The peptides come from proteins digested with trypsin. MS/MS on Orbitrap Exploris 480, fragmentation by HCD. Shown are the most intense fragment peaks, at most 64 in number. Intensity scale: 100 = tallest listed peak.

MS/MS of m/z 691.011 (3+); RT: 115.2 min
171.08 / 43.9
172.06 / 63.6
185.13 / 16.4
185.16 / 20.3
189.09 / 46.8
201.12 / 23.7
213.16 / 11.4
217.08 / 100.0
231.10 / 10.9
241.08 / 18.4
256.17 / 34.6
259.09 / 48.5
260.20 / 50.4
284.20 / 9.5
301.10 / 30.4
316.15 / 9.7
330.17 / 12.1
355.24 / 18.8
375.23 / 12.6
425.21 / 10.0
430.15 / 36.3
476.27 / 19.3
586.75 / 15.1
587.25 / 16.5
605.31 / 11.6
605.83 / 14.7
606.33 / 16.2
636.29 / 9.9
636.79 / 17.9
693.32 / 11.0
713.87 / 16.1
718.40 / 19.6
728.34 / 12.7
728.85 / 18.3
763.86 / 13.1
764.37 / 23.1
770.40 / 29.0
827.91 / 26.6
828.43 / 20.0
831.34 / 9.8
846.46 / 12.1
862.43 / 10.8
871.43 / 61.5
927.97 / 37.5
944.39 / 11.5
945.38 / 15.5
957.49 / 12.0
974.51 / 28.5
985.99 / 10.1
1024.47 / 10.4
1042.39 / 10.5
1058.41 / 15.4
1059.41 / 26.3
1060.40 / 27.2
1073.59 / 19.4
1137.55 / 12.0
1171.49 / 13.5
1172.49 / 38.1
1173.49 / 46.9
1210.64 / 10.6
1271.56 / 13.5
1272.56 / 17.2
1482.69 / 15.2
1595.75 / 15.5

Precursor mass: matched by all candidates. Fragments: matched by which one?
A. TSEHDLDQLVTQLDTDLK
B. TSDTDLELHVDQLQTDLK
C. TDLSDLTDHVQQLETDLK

C; TDLSDLTDHVQQLETDLK. How many b and y ions match? 5 for A, 5 for B and 18 for C.

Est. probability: 99%
Peaks accounted for: 260.20 = y2, 375.23 = y3, 476.27 = y4, 605.31 = y5, 718.40 = y6, 846.46 = y7, 974.51 = y8, 1073.59 = y9, 1210.64 = y10, 605.83 = y10++, 713.87 = y12++, 770.40 = y13++, 827.91 = y14++, 871.43 = y15++, 927.97 = y16++, 217.08 = b2, 330.17 = b3, 1595.75 = b14, 957.49 = y8-NH3, 862.43 = y15-H2O++, 728.34 = b7-H2O, 189.09 = a2, 201.12 = int(LS), 231.10 = int(ET), 316.15 = int(DLS), 606.33 = y10++ 13C